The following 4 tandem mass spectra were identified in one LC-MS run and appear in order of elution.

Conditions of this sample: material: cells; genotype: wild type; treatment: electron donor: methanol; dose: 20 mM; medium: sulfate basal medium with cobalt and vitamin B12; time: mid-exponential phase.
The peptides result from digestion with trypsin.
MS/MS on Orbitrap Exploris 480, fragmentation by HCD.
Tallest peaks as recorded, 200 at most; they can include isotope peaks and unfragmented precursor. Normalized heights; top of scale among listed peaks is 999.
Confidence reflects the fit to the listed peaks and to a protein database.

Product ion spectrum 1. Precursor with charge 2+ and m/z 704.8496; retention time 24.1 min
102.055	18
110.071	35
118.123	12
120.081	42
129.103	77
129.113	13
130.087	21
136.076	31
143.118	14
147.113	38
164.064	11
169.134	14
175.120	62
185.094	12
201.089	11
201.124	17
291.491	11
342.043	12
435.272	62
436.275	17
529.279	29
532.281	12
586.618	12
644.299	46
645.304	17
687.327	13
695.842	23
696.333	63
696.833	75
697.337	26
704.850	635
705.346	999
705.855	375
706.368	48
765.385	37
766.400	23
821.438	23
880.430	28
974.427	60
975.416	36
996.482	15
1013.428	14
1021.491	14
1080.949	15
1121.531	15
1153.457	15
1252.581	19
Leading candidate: RGSLDDSGADFLR
Est. probability: 90%
Modified residues: none | Intensity explained: 71% | Bonds covered: 5 of 12 | Stretches of unproven order: G2-D5, S7-D10, F11-L12
Peak annotations: 120.081: immonium F, 129.113: a1, 175.120: y1, 201.124: int(SL), 435.272: y3, 436.275: y3 13C, 529.279: b5, 532.281: y4-H2O, 644.299: b6, 645.304: b6 13C, 695.842: precursor-H2O 2+, 696.333: precursor-NH3 2+, 696.833: precursor-NH3 2+ 13C, 697.337: precursor-NH3 2+ 13C2, 704.850: precursor 2+, 705.346: precursor 2+ 13C, 765.385: y7, 880.430: y8, 974.427: b10, 1252.581: y12

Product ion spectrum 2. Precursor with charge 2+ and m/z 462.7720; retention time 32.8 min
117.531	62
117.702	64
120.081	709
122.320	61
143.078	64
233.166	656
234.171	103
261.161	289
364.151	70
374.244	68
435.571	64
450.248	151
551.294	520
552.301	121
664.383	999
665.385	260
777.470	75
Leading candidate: FLLTAGFR
Est. probability: 99%
Modified residues: none | Intensity explained: 91% | Bonds covered: 4 of 7 | Stretches of unproven order: A5-R8
Peak annotations: 120.081: immonium F, 233.166: a2, 234.171: a2 13C, 261.161: b2, 374.244: b3, 450.248: y4, 551.294: y5, 552.301: y5 13C, 664.383: y6, 665.385: y6 13C, 777.470: y7

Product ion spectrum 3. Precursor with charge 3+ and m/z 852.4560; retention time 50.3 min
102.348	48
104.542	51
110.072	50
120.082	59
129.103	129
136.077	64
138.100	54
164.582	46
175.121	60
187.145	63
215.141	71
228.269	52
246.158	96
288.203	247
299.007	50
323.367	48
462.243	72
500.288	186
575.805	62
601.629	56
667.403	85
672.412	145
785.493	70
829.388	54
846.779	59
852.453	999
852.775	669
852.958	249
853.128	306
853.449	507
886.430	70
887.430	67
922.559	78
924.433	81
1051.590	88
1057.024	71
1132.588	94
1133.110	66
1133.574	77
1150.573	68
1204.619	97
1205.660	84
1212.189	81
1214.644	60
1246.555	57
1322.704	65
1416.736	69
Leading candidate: KYGGPTAQAMVESALEHIALLEAR
Est. probability: 90%
Modified residues: none | Intensity explained: 30% | Bonds covered: 7 of 23 | Stretches of unproven order: K1-Y2, G3-L15, A19-E22
Peak annotations: 110.072: immonium H, 136.077: immonium Y, 175.121: y1, 246.158: y2, 672.412: y6, 785.493: y7, 846.779: precursor-NH3 3+, 852.453: precursor 3+, 922.559: y8, 1051.590: y9, 1132.588: y22 2+

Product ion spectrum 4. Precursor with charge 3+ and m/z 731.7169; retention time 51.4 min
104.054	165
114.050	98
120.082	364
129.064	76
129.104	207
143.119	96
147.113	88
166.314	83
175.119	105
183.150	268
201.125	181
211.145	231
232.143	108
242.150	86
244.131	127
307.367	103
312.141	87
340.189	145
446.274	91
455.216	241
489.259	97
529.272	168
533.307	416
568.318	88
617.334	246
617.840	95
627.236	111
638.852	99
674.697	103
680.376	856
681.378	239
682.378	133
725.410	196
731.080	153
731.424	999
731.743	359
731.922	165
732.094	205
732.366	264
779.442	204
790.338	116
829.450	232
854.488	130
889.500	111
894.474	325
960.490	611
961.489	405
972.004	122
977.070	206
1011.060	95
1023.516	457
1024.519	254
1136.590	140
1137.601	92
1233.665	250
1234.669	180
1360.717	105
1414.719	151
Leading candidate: DIDKPFLMPIEDVFSITGR
Est. probability: 99%
Modified residues: none | Intensity explained: 62% | Bonds covered: 11 of 18 | Stretches of unproven order: D1-L7, I16-T17
Peak annotations: 104.054: immonium M, 120.082: immonium F, 175.119: y1, 183.150: int(PI-CO), 201.125: a2, 211.145: int(PI), 232.143: y2, 244.131: int(DK), 340.189: int(PIE), 446.274: y4, 455.216: b4-NH3, 489.259: int(PFLM), 529.272: b9 2+, 533.307: y5, 617.334: y11 2+, 617.840: y11 2+ 13C, 680.376: y6, 681.378: y6 13C, 682.378: y6 13C2, 779.442: y7, 829.450: b7, 894.474: y8, 960.490: b8, 961.489: b8 13C, 1023.516: y9, 1024.519: y9 13C, 1136.590: y10, 1137.601: y10 13C, 1233.665: y11, 1234.669: y11 13C, 1414.719: b12